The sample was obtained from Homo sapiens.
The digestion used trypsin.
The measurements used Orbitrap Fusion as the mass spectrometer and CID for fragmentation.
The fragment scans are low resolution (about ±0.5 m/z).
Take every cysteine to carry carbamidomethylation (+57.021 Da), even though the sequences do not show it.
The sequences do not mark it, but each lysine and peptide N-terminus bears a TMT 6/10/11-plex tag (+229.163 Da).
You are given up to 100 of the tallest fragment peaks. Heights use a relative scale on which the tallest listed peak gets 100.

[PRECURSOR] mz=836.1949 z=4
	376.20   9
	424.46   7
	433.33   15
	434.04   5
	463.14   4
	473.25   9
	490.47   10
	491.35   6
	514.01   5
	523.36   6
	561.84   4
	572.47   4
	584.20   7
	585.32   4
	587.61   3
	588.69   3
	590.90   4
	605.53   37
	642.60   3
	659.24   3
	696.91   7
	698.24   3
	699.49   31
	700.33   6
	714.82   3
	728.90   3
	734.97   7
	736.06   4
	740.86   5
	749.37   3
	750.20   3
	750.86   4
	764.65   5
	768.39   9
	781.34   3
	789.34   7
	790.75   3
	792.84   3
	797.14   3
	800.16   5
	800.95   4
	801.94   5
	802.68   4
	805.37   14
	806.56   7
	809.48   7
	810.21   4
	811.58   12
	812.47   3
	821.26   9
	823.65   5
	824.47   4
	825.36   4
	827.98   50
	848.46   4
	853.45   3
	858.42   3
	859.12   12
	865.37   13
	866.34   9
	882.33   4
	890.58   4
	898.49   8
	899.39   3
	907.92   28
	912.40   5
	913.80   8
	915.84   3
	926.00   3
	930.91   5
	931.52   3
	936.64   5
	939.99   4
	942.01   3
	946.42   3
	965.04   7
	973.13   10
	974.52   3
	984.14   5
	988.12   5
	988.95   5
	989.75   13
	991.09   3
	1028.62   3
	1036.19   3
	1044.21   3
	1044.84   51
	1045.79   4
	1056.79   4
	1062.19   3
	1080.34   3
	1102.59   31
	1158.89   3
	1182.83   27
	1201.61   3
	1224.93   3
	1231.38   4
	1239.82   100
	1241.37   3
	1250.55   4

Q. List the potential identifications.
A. AGGLGINLTSANVVILHDIDCNPYNDK - firm, 99%

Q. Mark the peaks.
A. 1044.84 [b19^2+]; 605.53 [y3]; 1102.59 [b20^2+]; 699.49 [b13^2+]; 433.33 [y5^2+]; 805.37 [b15^2+]; 865.37 [y5]; 490.47 [y6^2+]; 973.13 [y14^2+]; 473.25 [y2-H2O]; 768.39 [y4]; 376.20 [y1]; 866.34 [y5 13C]

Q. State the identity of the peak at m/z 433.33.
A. Peak at m/z 433.33, assigned y5^2+: the last 5 residues (PYNDK), charge 2+.

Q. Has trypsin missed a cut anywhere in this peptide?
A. No site was missed.